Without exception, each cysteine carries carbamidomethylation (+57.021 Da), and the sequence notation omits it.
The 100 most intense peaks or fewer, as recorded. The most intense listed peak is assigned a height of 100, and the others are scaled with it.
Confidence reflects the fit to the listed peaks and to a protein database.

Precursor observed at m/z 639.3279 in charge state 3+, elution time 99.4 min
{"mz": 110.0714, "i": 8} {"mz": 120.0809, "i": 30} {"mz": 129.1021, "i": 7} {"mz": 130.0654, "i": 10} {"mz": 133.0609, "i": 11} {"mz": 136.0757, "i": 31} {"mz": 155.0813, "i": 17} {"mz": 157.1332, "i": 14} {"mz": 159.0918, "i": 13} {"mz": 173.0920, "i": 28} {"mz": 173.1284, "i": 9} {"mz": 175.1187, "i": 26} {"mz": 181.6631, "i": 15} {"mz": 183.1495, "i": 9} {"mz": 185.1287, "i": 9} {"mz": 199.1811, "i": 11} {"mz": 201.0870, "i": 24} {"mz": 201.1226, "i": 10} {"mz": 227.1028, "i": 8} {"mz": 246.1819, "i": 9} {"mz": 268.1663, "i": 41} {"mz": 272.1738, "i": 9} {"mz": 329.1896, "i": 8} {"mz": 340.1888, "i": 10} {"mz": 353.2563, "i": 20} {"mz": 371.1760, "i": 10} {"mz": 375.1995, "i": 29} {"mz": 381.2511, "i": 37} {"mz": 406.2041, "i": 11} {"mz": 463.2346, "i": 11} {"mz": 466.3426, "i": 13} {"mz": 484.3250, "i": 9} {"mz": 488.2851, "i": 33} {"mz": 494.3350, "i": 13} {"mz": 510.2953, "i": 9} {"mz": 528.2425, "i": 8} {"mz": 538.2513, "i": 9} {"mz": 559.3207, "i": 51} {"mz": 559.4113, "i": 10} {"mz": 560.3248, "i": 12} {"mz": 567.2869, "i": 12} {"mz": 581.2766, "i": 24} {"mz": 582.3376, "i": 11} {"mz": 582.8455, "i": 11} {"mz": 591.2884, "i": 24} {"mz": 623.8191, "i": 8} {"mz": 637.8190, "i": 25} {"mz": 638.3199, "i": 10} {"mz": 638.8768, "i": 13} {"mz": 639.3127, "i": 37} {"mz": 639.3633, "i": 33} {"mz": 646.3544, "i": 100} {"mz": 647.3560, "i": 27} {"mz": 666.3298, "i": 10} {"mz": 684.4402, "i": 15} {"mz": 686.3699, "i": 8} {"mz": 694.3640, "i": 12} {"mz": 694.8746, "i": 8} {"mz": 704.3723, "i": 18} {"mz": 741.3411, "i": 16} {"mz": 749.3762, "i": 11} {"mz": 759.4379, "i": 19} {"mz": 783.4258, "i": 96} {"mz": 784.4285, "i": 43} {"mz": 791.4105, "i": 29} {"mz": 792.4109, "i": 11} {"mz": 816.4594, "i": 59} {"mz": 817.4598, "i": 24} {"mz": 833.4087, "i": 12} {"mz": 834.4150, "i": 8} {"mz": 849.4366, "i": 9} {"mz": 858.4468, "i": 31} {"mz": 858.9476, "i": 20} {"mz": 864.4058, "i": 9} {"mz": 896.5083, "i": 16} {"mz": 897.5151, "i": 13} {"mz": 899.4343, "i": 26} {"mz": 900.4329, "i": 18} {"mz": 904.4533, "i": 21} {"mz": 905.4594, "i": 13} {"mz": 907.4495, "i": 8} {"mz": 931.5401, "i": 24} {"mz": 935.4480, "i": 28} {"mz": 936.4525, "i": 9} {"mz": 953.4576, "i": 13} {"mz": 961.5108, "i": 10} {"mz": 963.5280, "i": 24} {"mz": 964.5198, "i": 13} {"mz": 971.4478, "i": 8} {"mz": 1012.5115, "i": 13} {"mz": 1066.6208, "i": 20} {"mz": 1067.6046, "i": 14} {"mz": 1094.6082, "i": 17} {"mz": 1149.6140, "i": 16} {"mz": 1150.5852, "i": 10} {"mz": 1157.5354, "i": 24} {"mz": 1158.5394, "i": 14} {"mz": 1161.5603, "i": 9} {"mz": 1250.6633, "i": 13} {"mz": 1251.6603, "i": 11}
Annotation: y1 +R = 175.1187; y3 +AE = 375.1995; y4 +L = 488.2851; y5 +A = 559.3207; y6 +S = 646.3544; y7 +L = 759.4379; y8 +G = 816.4594; y9 +F = 963.5280; y10 +W = 1149.6140; y11 +T = 1250.6633; y12 2+ +H = 694.3640; y15 2+ +SIQ = 858.4468; b2 +AE = 201.0870; b6 = 666.3298; b8 +TW = 953.4576; b10 +FG = 1157.5354; y13-H2O 2+ = 749.3762; y15-H2O 2+ = 849.4366; b8-H2O = 935.4480; a2 = 173.0920; imm(H) = 110.0714; imm(F) = 120.0809; imm(W) = 159.0918; y5 isotope = 560.3248; y6 isotope = 647.3560; y8 isotope = 817.4598; y15 2+ isotope = 858.9476; b8-H2O isotope = 936.4525; b10 isotope = 1158.5394; y11 isotope = 1251.6603
Best hit: AESIQHTWFGLSALAER [near certain, 99%]
Modified residues: none | Elemental formula: C86H130N24O26 | Calculated mass: 1914.9588 Da | Error: +1.6 ppm | Cleavages seen: 12 of 16 | Precursor neutral mass: 1914.962 Da | Order taken from the database: A1-E2, S3-Q5, A15-E16

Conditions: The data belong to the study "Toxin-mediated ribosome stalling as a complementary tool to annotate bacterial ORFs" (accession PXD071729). The sample was obtained from Mycobacterium tuberculosis H37Rv. enzyme=trypsin. Data were collected on Orbitrap Eclipse.